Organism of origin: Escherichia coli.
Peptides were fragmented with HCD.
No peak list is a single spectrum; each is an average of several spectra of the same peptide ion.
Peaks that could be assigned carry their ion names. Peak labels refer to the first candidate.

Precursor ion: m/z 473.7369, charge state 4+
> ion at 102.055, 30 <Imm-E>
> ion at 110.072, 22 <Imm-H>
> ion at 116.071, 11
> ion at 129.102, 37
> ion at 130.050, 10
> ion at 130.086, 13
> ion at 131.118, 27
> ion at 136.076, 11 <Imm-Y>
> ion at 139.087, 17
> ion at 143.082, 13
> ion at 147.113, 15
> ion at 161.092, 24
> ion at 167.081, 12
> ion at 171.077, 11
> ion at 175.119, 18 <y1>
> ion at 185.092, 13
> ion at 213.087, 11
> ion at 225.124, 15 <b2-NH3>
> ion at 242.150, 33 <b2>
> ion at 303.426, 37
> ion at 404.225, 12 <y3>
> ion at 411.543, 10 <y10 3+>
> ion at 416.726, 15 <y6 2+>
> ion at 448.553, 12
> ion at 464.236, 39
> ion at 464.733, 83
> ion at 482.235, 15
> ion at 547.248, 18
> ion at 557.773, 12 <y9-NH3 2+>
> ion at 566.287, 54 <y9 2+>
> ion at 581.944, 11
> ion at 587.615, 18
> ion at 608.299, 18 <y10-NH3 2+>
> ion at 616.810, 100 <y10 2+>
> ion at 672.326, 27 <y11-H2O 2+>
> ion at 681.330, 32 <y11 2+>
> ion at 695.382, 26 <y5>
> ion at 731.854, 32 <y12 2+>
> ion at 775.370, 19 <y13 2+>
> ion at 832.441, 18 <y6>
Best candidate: IQTSTETGNQHKYQTR
How sure: confident
Mods: none
Molecular formula: C78H126N26O29
Matched intensity: 53%
Bonds covered: 10 of 15
Protein match: TraT complement resistance protein (traT, P13979)
Position in protein: 198-213